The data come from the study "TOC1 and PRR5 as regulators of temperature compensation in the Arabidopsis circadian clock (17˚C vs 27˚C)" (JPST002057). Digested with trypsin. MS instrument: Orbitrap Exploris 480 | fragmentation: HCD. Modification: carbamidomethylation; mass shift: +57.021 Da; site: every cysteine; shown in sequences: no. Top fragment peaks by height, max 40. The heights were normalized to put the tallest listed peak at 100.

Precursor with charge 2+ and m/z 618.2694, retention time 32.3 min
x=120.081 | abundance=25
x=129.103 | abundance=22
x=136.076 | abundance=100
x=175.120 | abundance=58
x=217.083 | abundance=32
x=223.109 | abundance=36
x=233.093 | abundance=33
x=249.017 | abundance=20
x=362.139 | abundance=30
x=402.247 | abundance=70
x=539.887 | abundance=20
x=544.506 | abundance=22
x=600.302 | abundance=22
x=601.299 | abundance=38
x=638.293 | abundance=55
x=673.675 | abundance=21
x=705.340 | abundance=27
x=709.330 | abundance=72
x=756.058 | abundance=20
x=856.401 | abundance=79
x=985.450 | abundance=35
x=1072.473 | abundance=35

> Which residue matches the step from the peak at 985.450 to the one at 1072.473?
A gap of 87.023 fits serine (S), residue mass 87.032.

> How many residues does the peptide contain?
The peptide is 10 residues long.

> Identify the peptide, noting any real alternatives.
YSEFAGNYER
Conf.: 99%
Alternative assignments: nothing close

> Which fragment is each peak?
| m/z | ion |
|---|---|
| 120.081 | imm. F |
| 136.076 | imm. Y |
| 175.120 | y_1 |
| 217.083 | int(SE) |
| 223.109 | a_2 |
| 233.093 | b_2-H2O |
| 362.139 | b_3-H2O |
| 638.293 | y_5 |
| 709.330 | y_6 |
| 856.401 | y_7 |
| 985.450 | y_8 |
| 1072.473 | y_9 |

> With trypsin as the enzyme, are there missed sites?
No, none.

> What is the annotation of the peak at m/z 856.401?
The peak at m/z 856.401 is assigned to y_7, which represents the last 7 residues (FAGNYER), charge 1+.

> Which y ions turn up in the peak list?
y1, y5, y6, y7, y8 and y9.

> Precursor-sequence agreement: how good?
Taking 618.2700 as the calculated m/z, the error equals -1.0 ppm.